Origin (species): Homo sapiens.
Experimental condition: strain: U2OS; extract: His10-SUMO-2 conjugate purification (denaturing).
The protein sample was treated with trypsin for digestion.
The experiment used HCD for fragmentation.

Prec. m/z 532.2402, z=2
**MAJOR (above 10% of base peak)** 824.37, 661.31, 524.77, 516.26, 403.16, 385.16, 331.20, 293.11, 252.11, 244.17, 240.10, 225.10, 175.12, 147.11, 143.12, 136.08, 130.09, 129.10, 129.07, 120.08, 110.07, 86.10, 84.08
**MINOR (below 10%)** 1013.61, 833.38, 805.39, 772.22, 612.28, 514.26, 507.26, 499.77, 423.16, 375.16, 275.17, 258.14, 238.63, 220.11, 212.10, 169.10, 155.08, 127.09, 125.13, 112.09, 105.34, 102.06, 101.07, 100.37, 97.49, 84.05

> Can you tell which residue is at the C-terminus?
The residue is lysine (K).

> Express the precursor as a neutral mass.
1062.466 Da, the result of (m/z minus 1.00728) times 2.

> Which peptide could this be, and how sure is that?
(pyro)-QQYEEQQK
Match probability: 95%

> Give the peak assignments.
84.05	a1+
84.08	imm. K-NH3
101.07	imm. Q
102.06	imm. E
129.10	y1-H2O+
130.09	y1-NH3+
136.08	imm. Y
147.11	y1+
212.10	a2+
240.10	b2+
258.14	y2-NH3+
275.17	y2+
293.11	internal YE
375.16	a3+
385.16	b3-H2O+
403.16	b3+
514.26	y4-H2O+
661.31	y5+
824.37	y6+

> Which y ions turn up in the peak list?
y1, y2, y5 and y6.

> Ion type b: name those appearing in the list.
b2 and b3.

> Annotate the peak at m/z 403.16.
What appears at m/z 403.16 is b3+, namely the first 3 residues (QQY), charge 1+.